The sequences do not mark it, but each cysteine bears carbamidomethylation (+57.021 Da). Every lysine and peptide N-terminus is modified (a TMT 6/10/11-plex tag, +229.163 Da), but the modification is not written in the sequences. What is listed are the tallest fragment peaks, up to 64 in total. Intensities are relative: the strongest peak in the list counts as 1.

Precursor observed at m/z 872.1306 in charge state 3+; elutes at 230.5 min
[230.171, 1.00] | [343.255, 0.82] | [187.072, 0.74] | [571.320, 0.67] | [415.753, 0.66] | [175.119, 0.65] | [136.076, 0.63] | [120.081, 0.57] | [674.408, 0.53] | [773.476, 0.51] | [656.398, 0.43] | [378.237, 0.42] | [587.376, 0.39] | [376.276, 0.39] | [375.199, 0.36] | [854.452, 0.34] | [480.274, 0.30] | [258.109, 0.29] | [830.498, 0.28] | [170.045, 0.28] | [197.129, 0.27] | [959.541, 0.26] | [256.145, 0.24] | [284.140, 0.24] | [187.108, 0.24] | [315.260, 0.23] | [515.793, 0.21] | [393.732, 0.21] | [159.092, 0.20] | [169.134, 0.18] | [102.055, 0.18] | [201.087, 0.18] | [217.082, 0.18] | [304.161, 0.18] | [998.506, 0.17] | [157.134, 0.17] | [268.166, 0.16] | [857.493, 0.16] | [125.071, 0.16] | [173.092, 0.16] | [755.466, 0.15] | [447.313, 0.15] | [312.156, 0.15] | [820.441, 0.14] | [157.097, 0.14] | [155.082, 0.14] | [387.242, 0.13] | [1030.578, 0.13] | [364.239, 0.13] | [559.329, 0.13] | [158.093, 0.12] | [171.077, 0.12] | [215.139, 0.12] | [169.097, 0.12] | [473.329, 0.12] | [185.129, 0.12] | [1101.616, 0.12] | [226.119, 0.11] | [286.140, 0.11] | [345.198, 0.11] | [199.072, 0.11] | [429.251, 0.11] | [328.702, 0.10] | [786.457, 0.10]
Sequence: LPFSVGEAALTDVSGSPWPVAER
P(correct): 99%
Alternative assignments: none
Mods: only the fixed ones
Formula: C116[13C]4H185N28[15N]O36
Calculated monoisotopic mass: 2613.3642 Da
Precursor error: +2.2 ppm
Matched intensity: 70%
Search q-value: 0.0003
Observed mass: 2613.370 Da
Order not shown by the fragments: P2-F3, L10-S14, G15-S16, P17-W18, P19-V20
Fragment assignments:
[230.171, 1.00] "intact tag" | [343.255, 0.82] "b1" | [187.072, 0.74] "internal GE" | [571.320, 0.67] "y5" | [415.753, 0.66] "?" | [175.119, 0.65] "y1" | [136.076, 0.63] "?" | [120.081, 0.57] "F immonium" | [674.408, 0.53] "b4" | [773.476, 0.51] "b5" | [656.398, 0.43] "b4-H2O" | [378.237, 0.42] "?" | [587.376, 0.39] "b3" | [376.276, 0.39] "?" | [375.199, 0.36] "y3" | [854.452, 0.34] "y7" | [480.274, 0.30] "?" | [258.109, 0.29] "internal GEA" | [830.498, 0.28] "b6" | [170.045, 0.28] "?" | [197.129, 0.27] "internal PV" | [959.541, 0.26] "b7" | [256.145, 0.24] "internal PW-CO" | [284.140, 0.24] "internal PW" | [187.108, 0.24] "internal SV" | [315.260, 0.23] "a1" | [515.793, 0.21] "?" | [393.732, 0.21] "?" | [159.092, 0.20] "W immonium" | [169.134, 0.18] "internal PV-CO" | [102.055, 0.18] "E immonium" | [201.087, 0.18] "internal EA" | [217.082, 0.18] "internal TD" | [304.161, 0.18] "y2" | [998.506, 0.17] "y9" | [157.134, 0.17] "internal AL-CO" | [268.166, 0.16] "internal PVA" | [857.493, 0.16] "?" | [125.071, 0.16] "?" | [173.092, 0.16] "internal EA-CO" | [755.466, 0.15] "b5-H2O" | [447.313, 0.15] "?" | [312.156, 0.15] "?" | [820.441, 0.14] "?" | [157.097, 0.14] "internal VG" | [155.082, 0.14] "?" | [387.242, 0.13] "?" | [1030.578, 0.13] "b8" | [364.239, 0.13] "?" | [559.329, 0.13] "?" | [158.093, 0.12] "y1-NH3" | [171.077, 0.12] "?" | [215.139, 0.12] "internal LT" | [169.097, 0.12] "internal SV-H2O" | [473.329, 0.12] "?" | [185.129, 0.12] "internal AL" | [1101.616, 0.12] "b9" | [226.119, 0.11] "?" | [286.140, 0.11] "internal VGE" | [345.198, 0.11] "?" | [199.072, 0.11] "internal TD-H2O" | [429.251, 0.11] "?" | [328.702, 0.10] "?" | [786.457, 0.10] "?"

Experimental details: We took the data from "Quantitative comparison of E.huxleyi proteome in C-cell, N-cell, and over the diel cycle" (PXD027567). Sample origin: Emiliania huxleyi. Cleaved with trypsin. The mass spectrometer used was Q Exactive HF, with HCD as the fragmentation method.